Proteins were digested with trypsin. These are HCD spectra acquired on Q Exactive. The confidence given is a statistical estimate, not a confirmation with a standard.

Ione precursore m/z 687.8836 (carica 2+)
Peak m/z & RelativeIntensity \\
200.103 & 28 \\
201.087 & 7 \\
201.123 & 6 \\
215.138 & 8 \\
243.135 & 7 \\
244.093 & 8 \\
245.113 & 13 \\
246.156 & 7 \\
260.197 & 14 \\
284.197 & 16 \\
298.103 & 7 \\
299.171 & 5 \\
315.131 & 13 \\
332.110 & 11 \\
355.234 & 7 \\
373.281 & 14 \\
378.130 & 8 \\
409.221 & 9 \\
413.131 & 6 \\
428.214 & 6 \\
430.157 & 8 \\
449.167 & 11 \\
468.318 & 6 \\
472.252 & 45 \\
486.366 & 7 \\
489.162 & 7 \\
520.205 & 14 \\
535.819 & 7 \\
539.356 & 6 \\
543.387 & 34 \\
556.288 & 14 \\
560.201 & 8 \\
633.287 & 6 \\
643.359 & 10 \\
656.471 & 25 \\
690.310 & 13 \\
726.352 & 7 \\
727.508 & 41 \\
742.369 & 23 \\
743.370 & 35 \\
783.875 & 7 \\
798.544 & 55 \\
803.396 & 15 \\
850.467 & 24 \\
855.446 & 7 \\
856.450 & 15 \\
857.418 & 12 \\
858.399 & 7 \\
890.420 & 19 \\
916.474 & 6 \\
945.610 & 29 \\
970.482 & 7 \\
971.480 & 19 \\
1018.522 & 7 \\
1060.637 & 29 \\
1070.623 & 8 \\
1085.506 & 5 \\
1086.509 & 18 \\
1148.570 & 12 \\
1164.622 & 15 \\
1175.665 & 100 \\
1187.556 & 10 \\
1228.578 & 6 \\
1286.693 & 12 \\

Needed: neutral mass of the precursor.
With 1.00728 as the proton mass, (m/z − 1.00728) × 2 = 1373.753 Da.

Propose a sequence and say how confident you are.
AQDDFAALGLLLK
How sure: 0.99
Next best: nothing close

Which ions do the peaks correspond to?
* 1175.665 = y_11
* 798.544 = y_8
* 727.508 = y_7
* 543.387 = y_5
* 1060.637 = y_10
* 945.610 = y_9
* 200.103 = b_2
* 656.471 = y_6
* 284.197 = internal-LGL
* 260.197 = y_2
* 373.281 = y_3
* 315.131 = b_3
* 1286.693 = y_12-NH3
* 449.167 = internal-DDFA
* 643.359 = y_12-H2O++
* 430.157 = b_4
* 560.201 = b_5-NH3
* 378.130 = internal-DDF
* 244.093 = internal-QD
* 355.234 = internal-ALGL
* 298.103 = b_3-NH3
* 486.366 = y_4
* 413.131 = b_4-NH3

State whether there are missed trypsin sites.
Zero.

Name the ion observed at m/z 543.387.
The peak at m/z 543.387 is assigned to y_5, which represents the last 5 residues (GLLLK), charge 1+.

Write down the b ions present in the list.
b2, b3 and b4.

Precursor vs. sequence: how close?
The calculated m/z equals 687.8850; accordingly, the error equals -2.0 ppm.